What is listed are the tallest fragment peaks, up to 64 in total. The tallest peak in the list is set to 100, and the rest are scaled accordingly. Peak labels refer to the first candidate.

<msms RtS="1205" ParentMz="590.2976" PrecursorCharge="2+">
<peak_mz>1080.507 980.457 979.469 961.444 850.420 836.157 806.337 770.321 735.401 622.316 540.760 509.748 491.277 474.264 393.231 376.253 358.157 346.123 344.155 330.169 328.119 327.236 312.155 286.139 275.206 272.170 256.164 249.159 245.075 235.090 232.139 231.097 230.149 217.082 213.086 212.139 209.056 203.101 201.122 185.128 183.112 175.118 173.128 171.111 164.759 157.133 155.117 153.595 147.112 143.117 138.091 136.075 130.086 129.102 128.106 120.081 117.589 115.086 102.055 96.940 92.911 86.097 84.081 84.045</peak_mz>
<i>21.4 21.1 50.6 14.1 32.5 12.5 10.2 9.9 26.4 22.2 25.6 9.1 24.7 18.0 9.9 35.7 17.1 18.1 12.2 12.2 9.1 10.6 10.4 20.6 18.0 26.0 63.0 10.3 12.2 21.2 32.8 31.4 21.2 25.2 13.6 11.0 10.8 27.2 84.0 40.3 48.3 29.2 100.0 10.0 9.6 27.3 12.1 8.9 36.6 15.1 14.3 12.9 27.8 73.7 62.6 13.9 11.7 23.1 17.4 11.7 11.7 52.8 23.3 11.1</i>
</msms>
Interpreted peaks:
imm(E-H2O)	84.05
imm(K-NH3)	84.08
imm(L/I)	86.10
imm(E)	102.06
y1-H2O	129.10
y1-NH3	130.09
y1	147.11
a2	173.13
b2-H2O	183.11
b2	201.12
internal-TE-CO	203.10
internal-TK-H2O	212.14
internal-TE-H2O	213.09
internal-DT	217.08
internal-TK	230.15
internal-TE	231.10
internal-ED	245.08
y2	275.21
b3-H2O	312.16
b3	330.17
internal-TED	346.12
internal-EDL	358.16
y3	376.25
y4	491.28
y9 2+	540.76
y5	622.32
y6	735.40
y7	850.42
y8-H2O	961.44
y8	979.47
y9	1080.51
Call: VTEDLMDTKK 0.99
Precursor error: -3.9 ppm; Protein: Uncharacterized protein (NITMOv2_1266, A0A0K2G9Z6); Neutral mass: 1178.581 Da; Stretches of unproven order: none

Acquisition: The material is from Nitrospira moscoviensis. Conditions of this sample: run type: fraction series; strain: M-1; genome: NZ_CP011801.1; material: cells; medium: NOB mineral salts medium with nitrite; setting: membrane bioreactor, steady state; extract: soluble protein fraction, high pH reversed-phase fractionated; fraction: high pH fraction 1. The peptides result from digestion with trypsin. The experiment used Q Exactive as its mass spectrometer.